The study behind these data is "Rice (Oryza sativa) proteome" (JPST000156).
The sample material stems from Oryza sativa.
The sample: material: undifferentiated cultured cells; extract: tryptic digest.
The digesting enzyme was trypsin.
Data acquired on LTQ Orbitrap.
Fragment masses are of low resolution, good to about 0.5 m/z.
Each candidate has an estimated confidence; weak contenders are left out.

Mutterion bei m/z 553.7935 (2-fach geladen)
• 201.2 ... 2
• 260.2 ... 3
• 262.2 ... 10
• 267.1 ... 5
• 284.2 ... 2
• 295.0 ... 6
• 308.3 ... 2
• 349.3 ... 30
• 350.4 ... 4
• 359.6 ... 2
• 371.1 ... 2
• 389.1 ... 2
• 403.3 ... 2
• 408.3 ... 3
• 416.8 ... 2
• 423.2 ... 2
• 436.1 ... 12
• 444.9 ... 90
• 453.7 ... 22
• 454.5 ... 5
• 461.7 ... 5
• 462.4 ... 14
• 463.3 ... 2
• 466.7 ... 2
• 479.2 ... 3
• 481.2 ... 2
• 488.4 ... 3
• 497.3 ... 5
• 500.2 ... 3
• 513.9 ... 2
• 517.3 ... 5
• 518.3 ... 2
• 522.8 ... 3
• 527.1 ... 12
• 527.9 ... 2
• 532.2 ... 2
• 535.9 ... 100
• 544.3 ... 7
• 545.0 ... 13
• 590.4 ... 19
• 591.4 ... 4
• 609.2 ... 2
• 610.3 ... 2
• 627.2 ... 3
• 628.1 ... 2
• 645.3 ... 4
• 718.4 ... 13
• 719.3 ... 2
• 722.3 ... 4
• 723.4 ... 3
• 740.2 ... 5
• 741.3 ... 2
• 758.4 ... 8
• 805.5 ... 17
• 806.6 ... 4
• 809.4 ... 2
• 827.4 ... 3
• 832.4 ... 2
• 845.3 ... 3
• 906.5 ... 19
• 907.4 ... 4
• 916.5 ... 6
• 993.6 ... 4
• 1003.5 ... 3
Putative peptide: LSTSQQLSSR
Est. probability: 0.99
Next best: none found
Elemental formula: C44H79N15O18; Precursor mass error: -0.3 ppm; Protein: Eukaryotic translation initiation factor 4G (Os07g0555200, B9FXV5); Organism: Oryza sativa; Residues the ladder does not order: S9-R10
Ions assigned:
• 201.2 ... 2 <b2>
• 260.2 ... 3 <unknown>
• 262.2 ... 10 <y2>
• 267.1 ... 5 <unknown>
• 284.2 ... 2 <b3-H2O>
• 295.0 ... 6 <unknown>
• 308.3 ... 2 <unknown>
• 349.3 ... 30 <y3>
• 350.4 ... 4 <y3 M+1>
• 359.6 ... 2 <unknown>
• 371.1 ... 2 <unknown>
• 389.1 ... 2 <unknown>
• 403.3 ... 2 <unknown>
• 408.3 ... 3 <unknown>
• 416.8 ... 2 <unknown>
• 423.2 ... 2 <unknown>
• 436.1 ... 12 <unknown>
• 444.9 ... 90 <y8-H2O^2>
• 453.7 ... 22 <y8^2>
• 454.5 ... 5 <unknown>
• 461.7 ... 5 <unknown>
• 462.4 ... 14 <y4>
• 463.3 ... 2 <y4 M+1>
• 466.7 ... 2 <unknown>
• 479.2 ... 3 <unknown>
• 481.2 ... 2 <unknown>
• 488.4 ... 3 <unknown>
• 497.3 ... 5 <y9^2>
• 500.2 ... 3 <b5-NH3>
• 513.9 ... 2 <unknown>
• 517.3 ... 5 <b5>
• 518.3 ... 2 <b5 M+1>
• 522.8 ... 3 <unknown>
• 527.1 ... 12 <unknown>
• 527.9 ... 2 <unknown>
• 532.2 ... 2 <unknown>
• 535.9 ... 100 <unknown>
• 544.3 ... 7 <unknown>
• 545.0 ... 13 <precursor-H2O^2>
• 590.4 ... 19 <y5>
• 591.4 ... 4 <y5 M+1>
• 609.2 ... 2 <unknown>
• 610.3 ... 2 <unknown>
• 627.2 ... 3 <unknown>
• 628.1 ... 2 <unknown>
• 645.3 ... 4 <b6>
• 718.4 ... 13 <y6>
• 719.3 ... 2 <y6 M+1>
• 722.3 ... 4 <unknown>
• 723.4 ... 3 <unknown>
• 740.2 ... 5 <unknown>
• 741.3 ... 2 <unknown>
• 758.4 ... 8 <b7>
• 805.5 ... 17 <y7>
• 806.6 ... 4 <y7 M+1>
• 809.4 ... 2 <unknown>
• 827.4 ... 3 <b8-H2O>
• 832.4 ... 2 <unknown>
• 845.3 ... 3 <unknown>
• 906.5 ... 19 <y8>
• 907.4 ... 4 <y8 M+1>
• 916.5 ... 6 <unknown>
• 993.6 ... 4 <y9>
• 1003.5 ... 3 <unknown>